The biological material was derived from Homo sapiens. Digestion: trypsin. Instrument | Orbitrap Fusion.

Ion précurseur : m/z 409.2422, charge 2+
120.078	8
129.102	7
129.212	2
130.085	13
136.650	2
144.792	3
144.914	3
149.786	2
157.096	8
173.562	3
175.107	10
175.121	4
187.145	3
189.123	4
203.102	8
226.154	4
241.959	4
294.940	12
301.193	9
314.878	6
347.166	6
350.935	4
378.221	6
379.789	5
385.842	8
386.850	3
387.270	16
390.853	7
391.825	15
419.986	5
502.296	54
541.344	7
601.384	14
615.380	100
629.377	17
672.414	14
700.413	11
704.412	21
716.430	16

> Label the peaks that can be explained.
ion	m/z
a(2)	175.107
y(1)	175.121
b(2)	203.102
y(3)	387.270
y(4)	502.296
y(5)	615.380
y(6)	716.430

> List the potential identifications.
TTLDIVR, probability 0.90 or TTDIVIR, probability 0.10
More than one sequence is compatible with the scan.

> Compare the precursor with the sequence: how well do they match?
Theory gives m/z 409.2425; the error is then -0.8 ppm.